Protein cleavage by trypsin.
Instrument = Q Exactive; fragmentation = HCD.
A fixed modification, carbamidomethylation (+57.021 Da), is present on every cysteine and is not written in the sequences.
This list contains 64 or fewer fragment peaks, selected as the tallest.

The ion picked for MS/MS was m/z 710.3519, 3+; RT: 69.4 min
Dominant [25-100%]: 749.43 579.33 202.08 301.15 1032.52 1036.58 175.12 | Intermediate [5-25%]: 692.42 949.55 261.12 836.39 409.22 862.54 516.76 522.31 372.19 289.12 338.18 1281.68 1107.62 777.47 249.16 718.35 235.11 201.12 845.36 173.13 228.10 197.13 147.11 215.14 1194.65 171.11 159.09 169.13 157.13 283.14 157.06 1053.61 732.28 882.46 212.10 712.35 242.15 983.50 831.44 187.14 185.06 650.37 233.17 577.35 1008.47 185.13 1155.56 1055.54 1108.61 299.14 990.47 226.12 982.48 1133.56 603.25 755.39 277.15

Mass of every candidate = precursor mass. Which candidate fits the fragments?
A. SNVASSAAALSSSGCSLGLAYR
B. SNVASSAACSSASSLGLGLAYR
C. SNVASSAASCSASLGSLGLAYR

SNVASSAACSSASSLGLGLAYR, listed as B. Matches (b and y ions) = 10 for A, 15 for B and 13 for C.

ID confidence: secure, 99%
Annotated peaks:
157.13: internal-LA-CO
171.11: internal-VA
173.13: internal-SL-CO
175.12: y1
185.06: b2-NH3
185.13: internal-LA
201.12: internal-SL
202.08: b2
235.11: internal-AY
242.15: internal-GLA
283.14: b3-H2O
301.15: b3
338.18: y2
372.19: b4
409.22: y3
522.31: y4
579.33: y5
692.42: y6
712.35: y14-H2O 2+
749.43: y7
949.55: y9
1036.58: y10
1107.62: y11
1194.65: y12
1281.68: y13